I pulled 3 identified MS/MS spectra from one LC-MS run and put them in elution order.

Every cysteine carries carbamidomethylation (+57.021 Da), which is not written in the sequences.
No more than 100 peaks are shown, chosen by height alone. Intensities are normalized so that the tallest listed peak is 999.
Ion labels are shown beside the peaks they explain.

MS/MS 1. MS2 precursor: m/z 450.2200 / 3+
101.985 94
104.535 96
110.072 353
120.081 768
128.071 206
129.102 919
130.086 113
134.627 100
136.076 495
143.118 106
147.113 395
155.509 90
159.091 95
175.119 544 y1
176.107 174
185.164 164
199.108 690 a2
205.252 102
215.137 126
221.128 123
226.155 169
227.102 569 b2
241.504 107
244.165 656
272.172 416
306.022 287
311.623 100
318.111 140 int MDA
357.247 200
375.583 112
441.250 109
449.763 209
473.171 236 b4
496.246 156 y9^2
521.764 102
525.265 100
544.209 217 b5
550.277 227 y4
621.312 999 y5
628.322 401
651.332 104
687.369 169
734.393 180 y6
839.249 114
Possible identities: {"[Delta:H(2)C(2)]-AEMDAAIASCKR": 0.85}
Precursor neutral mass: 1347.638 Da
Residues the ladder does not order: A1-E2, S9-K11

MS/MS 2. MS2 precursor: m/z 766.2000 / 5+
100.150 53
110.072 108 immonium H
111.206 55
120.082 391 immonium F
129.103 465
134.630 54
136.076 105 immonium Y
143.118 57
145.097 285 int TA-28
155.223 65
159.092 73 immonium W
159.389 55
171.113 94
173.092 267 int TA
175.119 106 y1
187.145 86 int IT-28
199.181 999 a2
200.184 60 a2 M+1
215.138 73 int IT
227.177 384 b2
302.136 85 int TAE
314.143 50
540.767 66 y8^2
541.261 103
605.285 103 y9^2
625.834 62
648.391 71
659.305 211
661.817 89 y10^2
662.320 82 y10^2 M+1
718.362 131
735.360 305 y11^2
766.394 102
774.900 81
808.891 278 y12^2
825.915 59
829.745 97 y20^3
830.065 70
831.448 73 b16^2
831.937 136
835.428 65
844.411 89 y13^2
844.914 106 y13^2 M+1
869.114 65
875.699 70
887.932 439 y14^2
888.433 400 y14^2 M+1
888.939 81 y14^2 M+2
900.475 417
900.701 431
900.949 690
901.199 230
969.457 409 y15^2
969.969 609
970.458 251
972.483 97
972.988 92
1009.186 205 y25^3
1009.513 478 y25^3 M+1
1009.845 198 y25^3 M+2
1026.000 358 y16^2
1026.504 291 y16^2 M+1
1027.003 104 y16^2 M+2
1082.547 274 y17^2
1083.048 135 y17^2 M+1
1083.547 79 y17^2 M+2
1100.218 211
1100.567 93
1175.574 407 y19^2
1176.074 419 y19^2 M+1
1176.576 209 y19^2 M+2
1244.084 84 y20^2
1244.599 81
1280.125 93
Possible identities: {"IITAESGKPLKEAHGEILYSAFFLEWFSEEARR with an M+2 precursor": 0.90}
Precursor neutral mass: 3825.964 Da (M+2 peak)
Residues the ladder does not order: T3-K8, P9-A13, G15-E16, W26-R32

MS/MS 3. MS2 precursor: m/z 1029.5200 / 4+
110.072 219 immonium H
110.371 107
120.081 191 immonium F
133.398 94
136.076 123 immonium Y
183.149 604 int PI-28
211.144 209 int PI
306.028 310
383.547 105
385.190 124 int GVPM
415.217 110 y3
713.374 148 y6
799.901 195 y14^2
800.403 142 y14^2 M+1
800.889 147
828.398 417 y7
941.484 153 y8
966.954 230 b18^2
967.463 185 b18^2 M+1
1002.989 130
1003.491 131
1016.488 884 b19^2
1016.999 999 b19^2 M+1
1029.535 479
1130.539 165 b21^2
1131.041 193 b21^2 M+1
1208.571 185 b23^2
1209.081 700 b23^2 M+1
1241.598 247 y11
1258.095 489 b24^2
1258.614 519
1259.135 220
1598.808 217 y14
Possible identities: {"AFITHGGMNGIYEAIYHGVPMVGVPIFGDQLDNIAHMK with an M+2 precursor": 0.90}
Precursor neutral mass: 4114.051 Da (M+2 peak)
Residues the ladder does not order: A1-G18, P20-M21, V22-G23, P25-F27, G28-Q30, N33-A35, H36-K38

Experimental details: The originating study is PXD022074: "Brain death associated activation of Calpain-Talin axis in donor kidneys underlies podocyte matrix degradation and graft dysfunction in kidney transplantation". This sample is of Homo sapiens origin. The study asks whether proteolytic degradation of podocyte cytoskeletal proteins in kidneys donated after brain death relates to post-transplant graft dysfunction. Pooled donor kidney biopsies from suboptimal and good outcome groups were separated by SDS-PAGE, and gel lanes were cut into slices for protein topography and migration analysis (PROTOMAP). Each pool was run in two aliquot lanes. Sample details: run type: fraction series; material: kidney cortex biopsy, pooled; fraction: gel slice 13. Proteolytic enzyme: trypsin. Measurements were performed with Q Exactive HF as the instrument.